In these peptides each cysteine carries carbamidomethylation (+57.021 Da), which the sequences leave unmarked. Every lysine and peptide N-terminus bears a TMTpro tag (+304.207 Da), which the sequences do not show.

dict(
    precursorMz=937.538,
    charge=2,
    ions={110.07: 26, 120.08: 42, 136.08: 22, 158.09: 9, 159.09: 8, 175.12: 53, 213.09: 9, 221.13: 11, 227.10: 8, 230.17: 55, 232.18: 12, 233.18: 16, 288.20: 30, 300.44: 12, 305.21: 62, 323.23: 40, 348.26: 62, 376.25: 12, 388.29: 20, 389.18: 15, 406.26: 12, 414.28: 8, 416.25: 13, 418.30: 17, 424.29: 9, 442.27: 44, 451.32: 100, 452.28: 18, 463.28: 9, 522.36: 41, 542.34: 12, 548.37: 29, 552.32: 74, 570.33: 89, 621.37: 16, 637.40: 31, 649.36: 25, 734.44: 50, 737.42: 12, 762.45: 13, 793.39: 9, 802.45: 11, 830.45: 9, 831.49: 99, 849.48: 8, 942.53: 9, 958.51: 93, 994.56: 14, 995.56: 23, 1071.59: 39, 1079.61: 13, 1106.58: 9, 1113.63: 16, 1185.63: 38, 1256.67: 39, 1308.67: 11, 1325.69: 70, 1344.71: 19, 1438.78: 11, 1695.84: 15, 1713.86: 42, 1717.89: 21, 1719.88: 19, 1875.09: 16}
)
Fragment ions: 451.32: y1+; 305.21: intact tag; 637.40: y2+; 649.36: b3+; 621.37: a3+; 762.45: b4+; 406.26: b1+; 1106.58: b8-H2O+; 463.28: b2+; 849.48: b5+; 159.09: imm W
Best match: TGWISTSSIWK
ID confidence: 90%
Mods: only the fixed ones
Elemental formula: C75[13C]14H138N16[15N]4O23
Matched intensity: 16%
Bonds covered: 7 of 10
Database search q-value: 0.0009
Taxon: Homo sapiens
Precursor neutral mass: 1873.061 Da

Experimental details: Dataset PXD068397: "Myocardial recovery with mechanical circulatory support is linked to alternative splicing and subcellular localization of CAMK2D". The sample was taken from Homo sapiens. Proteolysis: trypsin. The mass spectrometer was Q Exactive HF-X. Fragment peaks have been charge-reduced to 1+ wherever their charge could be determined.